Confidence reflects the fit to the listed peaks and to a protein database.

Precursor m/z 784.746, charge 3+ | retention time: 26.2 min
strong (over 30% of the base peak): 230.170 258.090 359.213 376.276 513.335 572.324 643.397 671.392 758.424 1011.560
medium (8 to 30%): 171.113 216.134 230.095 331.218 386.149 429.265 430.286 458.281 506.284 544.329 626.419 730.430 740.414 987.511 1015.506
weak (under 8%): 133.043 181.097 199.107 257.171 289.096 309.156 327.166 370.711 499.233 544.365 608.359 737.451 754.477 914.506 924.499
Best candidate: (+229.16)-EVNVSPC(+57.02)PTQPC(+57.02)QLHK(+229.16) (99%)
Elemental formula: C95[13C]8H168N26[15N]2O30S2; Monoisotopic mass: 2351.2132 Da; Intensity explained: 95%; Protein match: NPC intracellular cholesterol transporter 2 (Npc2, F7FJQ3); Protein's organism: Rattus norvegicus; Order not fixed by the main ion series: P6-C7, P8-Q10
Marked peaks:
* 133.043 = imm C(cam)
* 171.113 = internal-PT-CO
* 181.097 = internal-PT-H2O
* 199.107 = internal-PT
* 230.095 = internal-PC(+57.02)-CO
* 230.170 = cleaved tag
* 257.171 = y2++
* 258.090 = internal-PC(+57.02)
* 289.096 = internal-C(+57.02)Q
* 309.156 = internal-PTQ-H2O
* 327.166 = internal-PTQ
* 331.218 = a1
* 359.213 = b1
* 376.276 = y1
* 386.149 = internal-QPC(+57.02)
* 430.286 = a2
* 458.281 = b2
* 499.233 = internal-PC(+57.02)QL
* 506.284 = y6++
* 513.335 = y2
* 544.329 = a3
* 572.324 = b3
* 626.419 = y3
* 643.397 = a4
* 671.392 = b4
* 730.430 = a5
* 737.451 = y4-NH3
* 740.414 = b5-H2O
* 754.477 = y4
* 758.424 = b5
* 914.506 = y5
* 987.511 = a7
* 1011.560 = y6
* 1015.506 = b7

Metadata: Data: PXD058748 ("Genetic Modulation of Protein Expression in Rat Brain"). Source organism: Rattus norvegicus. Proteolytic enzyme: trypsin. Recorded with HCD fragmentation (instrument: Orbitrap Fusion).